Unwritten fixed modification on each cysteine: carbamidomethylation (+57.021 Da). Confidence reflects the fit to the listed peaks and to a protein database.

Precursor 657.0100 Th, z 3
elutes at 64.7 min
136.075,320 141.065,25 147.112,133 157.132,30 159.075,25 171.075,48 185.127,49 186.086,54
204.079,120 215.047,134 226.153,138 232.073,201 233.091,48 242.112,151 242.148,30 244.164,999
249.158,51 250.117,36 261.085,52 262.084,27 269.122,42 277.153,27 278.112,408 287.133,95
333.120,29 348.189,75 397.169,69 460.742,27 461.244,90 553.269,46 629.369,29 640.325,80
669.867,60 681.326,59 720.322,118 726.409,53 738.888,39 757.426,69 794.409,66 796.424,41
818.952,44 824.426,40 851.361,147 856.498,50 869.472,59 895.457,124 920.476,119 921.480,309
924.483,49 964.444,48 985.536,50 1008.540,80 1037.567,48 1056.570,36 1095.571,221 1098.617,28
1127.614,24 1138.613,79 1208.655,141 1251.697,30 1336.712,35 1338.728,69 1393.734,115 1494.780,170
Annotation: 147.112 y1 +K; 244.164 y2 +P; 640.325 y6; 796.424 y7 +R; 924.483 y8 +Q; 1037.567 y9 +L; 1138.613 y10 +T; 1251.697 y11 +L; 1338.728 y12 +S; 669.867 y12²⁺; 726.409 y13²⁺ +L; 818.952 y15²⁺ +GQ; 869.472 y16²⁺ +T; 232.073 b2 +AC; 333.120 b3 +T; 226.153 y2-H2O; 204.079 a2; 269.122 internal-TGQ-H2O; 287.133 internal-TGQ; 397.169 internal-PPSD
Proposed peptide: ACTGQLSLTLQRPPSDPK
Assignment confidence: confident, 99%
Alternative assignments: none
Modifications: only the fixed ones
Molecular formula: C83H141N25O28S
Calculated monoisotopic mass: 1968.0099 Da
Error: -0.9 ppm
Cleavages seen: 12 of 17
From protein: PDZ and LIM domain 5b (PDLIM5, A0A671XU18)
Position in protein: 73-90
Species: Sparus aurata
Observed mass: 1968.008 Da
Order not shown by the fragments: A1-C2, G4-Q5, P13-D16

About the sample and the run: Derived from Sparus aurata. Sample conditions: material: skin mucus; treatment: hypoxia. Digestion enzyme: trypsin. The instrument in this experiment was Q Exactive.